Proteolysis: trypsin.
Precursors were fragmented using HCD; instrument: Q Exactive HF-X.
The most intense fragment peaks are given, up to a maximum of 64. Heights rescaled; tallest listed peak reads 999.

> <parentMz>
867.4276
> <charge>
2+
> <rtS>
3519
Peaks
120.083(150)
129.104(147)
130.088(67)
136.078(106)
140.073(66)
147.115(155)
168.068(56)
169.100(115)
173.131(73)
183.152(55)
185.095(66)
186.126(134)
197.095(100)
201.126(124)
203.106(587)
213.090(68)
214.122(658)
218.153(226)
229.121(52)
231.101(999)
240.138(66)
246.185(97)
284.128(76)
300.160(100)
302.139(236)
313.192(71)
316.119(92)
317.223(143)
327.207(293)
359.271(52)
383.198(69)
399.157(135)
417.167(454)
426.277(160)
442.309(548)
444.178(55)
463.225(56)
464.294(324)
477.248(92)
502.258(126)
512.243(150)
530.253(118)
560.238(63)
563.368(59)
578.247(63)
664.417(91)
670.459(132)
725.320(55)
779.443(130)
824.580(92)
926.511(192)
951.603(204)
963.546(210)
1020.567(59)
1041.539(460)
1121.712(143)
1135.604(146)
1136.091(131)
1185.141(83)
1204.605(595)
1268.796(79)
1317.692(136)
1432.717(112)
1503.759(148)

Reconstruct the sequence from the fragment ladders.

With a charge of 2+, the precursor at m/z 867.4276 amounts to 1732.841 Da as a neutral molecule.

Here is the y series, read from the C-terminus and starting from water plus a proton (19.018):
y1 147.115: +128.097 = K
y2 218.153: +71.038 = A
y3 317.223: +99.070 = V
y4 464.294: +147.071 = F
y5 563.368: +99.074 = V
y6 664.417: +101.049 = T
y7 779.443: +115.026 = D
y8 926.511: +147.068 = F
y9 1041.539: +115.028 = D
y10 1204.605: +163.066 = Y
y11 1317.692: +113.087 = L/I
y12 1432.717: +115.025 = D
y13 1503.759: +71.042 = A
Going from the last y ion to the whole peptide (MH+): 230.09 = tentatively E + T, or M + V, order unknown

The b-ion series, read from the N-terminus, with a start of 1.007 (one proton):
b2 231.101: +230.094 = tentatively E + T, or M + V, order unknown
b3 302.139: +71.038 = A
b4 417.167: +115.028 = D
b5 530.253: +113.086 = L/I

Together the steps give <230.094>ADLYDFDTVFVAK, with each open stretch written as its mass. L = Leu or Ile.

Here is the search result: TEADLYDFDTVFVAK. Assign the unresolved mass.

- TE: calculated 230.090, observed 230.094
Total: 1732.820 Da calculated, 1732.841 Da from the precursor.

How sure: 0.99
Fragment matches:
- y1, 147.115
- y2, 218.153
- y3, 317.223
- y4, 464.294
- y5, 563.368
- y6, 664.417
- y7, 779.443
- y8, 926.511
- y9, 1041.539
- y10, 1204.605
- y11, 1317.692
- y12, 1432.717
- y13, 1503.759
- b2, 231.101
- b3, 302.139
- b4, 417.167
- b5, 530.253
- y1-H2O, 129.104
- y1-NH3, 130.088
- y2-NH3, 201.126
- b2-H2O, 213.090
- b3-H2O, 284.128
- b4-H2O, 399.157
- b5-H2O, 512.243
- a2, 203.106
- a5, 502.258
- DL internal, 229.121
- ADL internal, 300.160
- EAD internal, 316.119
- ADLY internal, 463.225
- imm(F), 120.083
- imm(Y), 136.078